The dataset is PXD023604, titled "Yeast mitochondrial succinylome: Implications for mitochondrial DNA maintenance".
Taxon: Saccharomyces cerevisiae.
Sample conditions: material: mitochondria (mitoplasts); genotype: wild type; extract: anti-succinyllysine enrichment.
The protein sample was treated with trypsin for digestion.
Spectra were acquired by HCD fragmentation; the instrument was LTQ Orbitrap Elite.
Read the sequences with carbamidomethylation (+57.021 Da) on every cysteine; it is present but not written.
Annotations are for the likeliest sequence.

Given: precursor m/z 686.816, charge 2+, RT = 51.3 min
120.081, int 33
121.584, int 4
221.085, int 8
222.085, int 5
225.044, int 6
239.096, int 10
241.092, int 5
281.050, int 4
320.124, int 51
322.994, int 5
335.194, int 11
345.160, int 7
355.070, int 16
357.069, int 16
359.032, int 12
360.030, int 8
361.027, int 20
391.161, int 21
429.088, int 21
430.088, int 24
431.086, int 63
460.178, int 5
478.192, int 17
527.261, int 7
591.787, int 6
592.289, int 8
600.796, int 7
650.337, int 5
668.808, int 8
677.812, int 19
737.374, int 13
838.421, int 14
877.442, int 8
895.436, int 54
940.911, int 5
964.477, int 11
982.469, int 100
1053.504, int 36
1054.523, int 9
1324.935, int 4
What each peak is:
y3 +STK: 335.194
y5 +SK(succ): 650.337
y6 +S: 737.374
y7 +T: 838.421
y8 +G: 895.436
y9 +S: 982.469
y10 +A: 1053.504
y10++: 527.261
y11++ +F: 600.796
b3 +GDF: 320.124
b4 +A: 391.161
b5 +S: 478.192
y8-H2O: 877.442
y9-H2O: 964.477
y11-H2O++: 591.787
y11-NH3++: 592.289
b5-H2O: 460.178
parent-H2O++: 677.812
F immonium: 120.081
Proposed peptides: {"GDFASGTSSK(succ)STK": "favoured, 80%", "GDFASGTSSKSTK(succ)": "outside chance, 15%"}
Protein match: Glycerol-3-phosphate dehydrogenase, mitochondrial (GUT2, P32191)
Organism: Saccharomyces cerevisiae
Measured neutral mass: 1371.617 Da